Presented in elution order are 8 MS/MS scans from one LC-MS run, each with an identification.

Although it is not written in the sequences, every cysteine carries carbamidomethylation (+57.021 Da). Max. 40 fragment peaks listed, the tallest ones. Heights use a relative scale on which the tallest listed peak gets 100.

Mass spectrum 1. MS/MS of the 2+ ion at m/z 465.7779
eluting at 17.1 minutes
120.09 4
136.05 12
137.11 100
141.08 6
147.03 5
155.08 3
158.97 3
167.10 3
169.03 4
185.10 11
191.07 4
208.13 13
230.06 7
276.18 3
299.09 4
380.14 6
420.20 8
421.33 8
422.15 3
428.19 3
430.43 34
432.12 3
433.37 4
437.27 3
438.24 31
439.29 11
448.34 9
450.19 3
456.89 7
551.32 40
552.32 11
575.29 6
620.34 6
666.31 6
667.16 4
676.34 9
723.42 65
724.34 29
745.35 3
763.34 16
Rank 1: AK[Label:13C(6)15N(2)]GDIPGVR[Label:13C(6)15N(4)] [almost certain]
Chemical formula: C27[13C]12H69N7[15N]6O12
Calculated mass: 929.5413 Da
Mass error: -0.1 ppm
Cleavages seen: 6 of 8
Observed mass: 929.541 Da
Peak annotations: 167.10 y1-H2O, 185.10 y1, 191.07 b2-NH3, 208.13 b2, 276.18 y5++, 380.14 b4, 420.20 y4-H2O, 430.43 y8++, 438.24 y4, 439.29 y4 M+1, 456.89 prec-H2O++, 551.32 y5, 552.32 y5 M+1, 666.31 y6, 723.42 y7, 724.34 y7 M+1

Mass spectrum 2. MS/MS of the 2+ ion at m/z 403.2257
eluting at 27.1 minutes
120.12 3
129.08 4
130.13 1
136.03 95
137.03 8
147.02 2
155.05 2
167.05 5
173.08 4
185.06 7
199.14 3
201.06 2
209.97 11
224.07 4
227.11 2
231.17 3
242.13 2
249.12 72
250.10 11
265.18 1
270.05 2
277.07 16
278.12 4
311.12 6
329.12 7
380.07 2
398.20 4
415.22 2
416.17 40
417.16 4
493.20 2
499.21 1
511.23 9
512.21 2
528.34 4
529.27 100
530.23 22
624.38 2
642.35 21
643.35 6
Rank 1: YLLSSGR[Label:13C(6)15N(4)] [almost certain]
Chemical formula: C29[13C]6H58N6[15N]4O11
Calculated mass: 804.4369 Da
Mass error: -0.1 ppm
Cleavages seen: 6 of 6
Observed mass: 804.437 Da
Peak annotations: 167.05 y1-H2O, 185.06 y1, 224.07 y2-H2O, 242.13 y2, 249.12 a2, 277.07 b2, 311.12 y3-H2O, 329.12 y3, 398.20 y4-H2O, 416.17 y4, 417.16 y4 M+1, 511.23 y5-H2O, 529.27 y5, 530.23 y5 M+1, 642.35 y6, 643.35 y6 M+1

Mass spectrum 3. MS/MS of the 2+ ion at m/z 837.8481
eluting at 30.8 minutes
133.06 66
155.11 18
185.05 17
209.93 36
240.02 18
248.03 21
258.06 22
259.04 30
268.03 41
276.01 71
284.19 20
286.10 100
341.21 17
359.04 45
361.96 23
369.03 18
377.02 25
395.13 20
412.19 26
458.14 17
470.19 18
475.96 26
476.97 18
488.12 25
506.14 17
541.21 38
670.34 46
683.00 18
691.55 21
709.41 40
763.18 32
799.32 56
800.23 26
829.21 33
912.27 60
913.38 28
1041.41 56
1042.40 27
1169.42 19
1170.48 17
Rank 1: DCTEQEIEEEQEK[Label:13C(6)15N(2)] [almost certain]
Chemical formula: C59[13C]6H103N15[15N]2O32S
Calculated mass: 1673.6818 Da
Mass error: -0.1 ppm
Cleavages seen: 11 of 12
Observed mass: 1673.682 Da
Peak annotations: 155.11 y1, 248.03 a2, 258.06 b2-H2O, 276.01 b2, 284.19 y2, 359.04 b3-H2O, 377.02 b3, 395.13 y3-NH3, 412.19 y3, 488.12 b4-H2O, 506.14 b4, 541.21 y4, 670.34 y5, 763.18 b6, 799.32 y6, 800.23 y6 M+1, 829.21 prec-H2O++, 912.27 y7, 913.38 y7 M+1, 1041.41 y8, 1042.40 y8 M+1, 1169.42 y9, 1170.48 y9 M+1

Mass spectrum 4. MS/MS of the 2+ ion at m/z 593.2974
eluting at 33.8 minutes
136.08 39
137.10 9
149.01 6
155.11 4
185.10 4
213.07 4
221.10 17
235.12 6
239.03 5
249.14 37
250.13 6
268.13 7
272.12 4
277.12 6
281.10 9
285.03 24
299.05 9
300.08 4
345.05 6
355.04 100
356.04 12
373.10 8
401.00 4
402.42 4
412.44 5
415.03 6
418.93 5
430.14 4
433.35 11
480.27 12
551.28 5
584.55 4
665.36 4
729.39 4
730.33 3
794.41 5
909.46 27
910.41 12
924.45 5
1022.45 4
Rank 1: YIDENAPDLK[Label:13C(6)15N(2)] [almost certain]
Chemical formula: C46[13C]6H80N10[15N]2O19
Calculated mass: 1184.5805 Da
Mass error: -0.2 ppm
Cleavages seen: 8 of 9
Observed mass: 1184.580 Da
Peak annotations: 155.11 y1, 249.14 a2, 268.13 y2, 277.12 b2, 480.27 y4, 551.28 y5, 665.36 y6, 794.41 y7, 909.46 y8, 910.41 y8 M+1, 1022.45 y9

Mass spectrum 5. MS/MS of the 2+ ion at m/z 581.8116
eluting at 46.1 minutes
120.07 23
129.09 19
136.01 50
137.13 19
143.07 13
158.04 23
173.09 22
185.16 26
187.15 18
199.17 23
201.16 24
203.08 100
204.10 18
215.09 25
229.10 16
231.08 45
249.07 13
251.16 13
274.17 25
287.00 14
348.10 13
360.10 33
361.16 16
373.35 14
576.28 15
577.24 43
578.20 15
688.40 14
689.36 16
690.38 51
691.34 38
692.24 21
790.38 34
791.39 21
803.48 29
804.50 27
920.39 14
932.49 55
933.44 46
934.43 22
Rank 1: MVEILTQYR[Label:13C(6)15N(4)] [almost certain]
Chemical formula: C45[13C]6H85N9[15N]4O15S
Calculated mass: 1161.6091 Da
Mass error: -0.4 ppm
Cleavages seen: 6 of 8
Observed mass: 1161.609 Da
Peak annotations: 136.01 Imm-Y, 185.16 y1, 203.08 a2, 231.08 b2, 348.10 y2, 360.10 b3, 577.24 y4, 578.20 y4 M+1, 690.38 y5, 803.48 y6, 932.49 y7

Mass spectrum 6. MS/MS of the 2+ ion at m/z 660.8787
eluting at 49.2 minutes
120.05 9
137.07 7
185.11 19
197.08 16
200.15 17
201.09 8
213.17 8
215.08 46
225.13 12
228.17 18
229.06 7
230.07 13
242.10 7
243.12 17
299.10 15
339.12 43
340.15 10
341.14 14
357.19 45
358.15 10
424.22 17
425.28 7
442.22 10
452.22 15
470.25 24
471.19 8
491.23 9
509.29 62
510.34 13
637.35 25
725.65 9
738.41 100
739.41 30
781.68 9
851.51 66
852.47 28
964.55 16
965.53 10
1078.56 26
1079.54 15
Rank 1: EINLLTQPINR[Label:13C(6)15N(4)] [almost certain]
Chemical formula: C51[13C]6H99N13[15N]4O18
Calculated mass: 1319.7437 Da
Mass error: -0.6 ppm
Cleavages seen: 8 of 10
Observed mass: 1319.743 Da
Peak annotations: 185.11 y1, 215.08 a2, 225.13 b2-H2O, 243.12 b2, 299.10 y2, 339.12 b3-H2O, 357.19 b3, 358.15 b3 M+1, 442.22 a4, 452.22 b4-H2O, 470.25 b4, 471.19 b4 M+1, 491.23 y4-H2O, 509.29 y4, 510.34 y4 M+1, 637.35 y5, 738.41 y6, 739.41 y6 M+1, 851.51 y7, 852.47 y7 M+1, 964.55 y8, 965.53 y8 M+1, 1078.56 y9, 1079.54 y9 M+1

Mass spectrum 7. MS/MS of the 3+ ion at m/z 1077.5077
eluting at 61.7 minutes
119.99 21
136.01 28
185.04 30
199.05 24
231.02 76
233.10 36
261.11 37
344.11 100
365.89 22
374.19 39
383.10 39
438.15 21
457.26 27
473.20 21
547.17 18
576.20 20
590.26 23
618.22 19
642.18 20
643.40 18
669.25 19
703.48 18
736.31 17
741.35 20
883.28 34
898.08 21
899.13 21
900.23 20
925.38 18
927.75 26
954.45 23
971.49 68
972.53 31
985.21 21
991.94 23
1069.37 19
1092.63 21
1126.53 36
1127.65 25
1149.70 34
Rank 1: TELIFVDDNSQDGSVEEVDALAHQGYNVR[Label:13C(6)15N(4)] [almost certain]
Chemical formula: C131[13C]6H210N34[15N]4O52
Calculated mass: 3229.5039 Da
Mass error: -0.8 ppm
Cleavages seen: 14 of 28
Observed mass: 3229.501 Da
Peak annotations: 119.99 Imm-F, 136.01 Imm-Y, 185.04 y1, 231.02 b2, 344.11 b3, 457.26 b4, 618.22 y5, 703.48 b6, 741.35 y13++, 883.28 y7, 899.13 y16++, 925.38 y25+++, 927.75 y17++, 954.45 y8, 985.21 y18++, 1092.63 y20++, 1149.70 y21++

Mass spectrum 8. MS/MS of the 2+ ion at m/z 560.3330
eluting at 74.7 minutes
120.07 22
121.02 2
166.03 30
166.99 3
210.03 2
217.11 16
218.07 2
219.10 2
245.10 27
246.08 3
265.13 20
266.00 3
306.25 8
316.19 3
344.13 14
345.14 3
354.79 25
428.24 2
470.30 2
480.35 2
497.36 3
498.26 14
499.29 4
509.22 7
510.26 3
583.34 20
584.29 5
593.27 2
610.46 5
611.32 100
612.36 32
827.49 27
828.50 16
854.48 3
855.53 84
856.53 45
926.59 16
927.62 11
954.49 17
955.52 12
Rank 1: R[Label:13C(6)15N(4)]AFLIPFVF [almost certain]
Chemical formula: C52[13C]6H84N8[15N]4O10
Calculated mass: 1118.6516 Da
Mass error: -0.1 ppm
Cleavages seen: 5 of 8
Observed mass: 1118.651 Da
Peak annotations: 120.07 Imm-F, 166.03 y1, 210.03 a2, 265.13 y2, 306.25 b5++, 354.79 b6++, 470.30 a4, 480.35 b4-H2O, 498.26 b4, 499.29 b4 M+1, 509.22 y4, 510.26 y4 M+1, 583.34 a5, 593.27 b5-H2O, 611.32 b5, 612.36 b5 M+1, 827.49 a7, 855.53 b7, 856.53 b7 M+1, 926.59 a8, 954.49 b8, 955.52 b8 M+1

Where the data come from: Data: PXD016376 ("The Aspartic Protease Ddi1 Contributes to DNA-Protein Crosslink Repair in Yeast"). Source species: Saccharomyces cerevisiae. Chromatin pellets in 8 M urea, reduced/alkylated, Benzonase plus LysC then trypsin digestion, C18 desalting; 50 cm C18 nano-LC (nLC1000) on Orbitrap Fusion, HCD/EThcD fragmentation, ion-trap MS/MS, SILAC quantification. The sample: material: chromatin fraction. The proteins had been digested by trypsin. MS instrument: Orbitrap Fusion | fragmentation: HCD. MS2 resolution: low (0.5 m/z tolerance).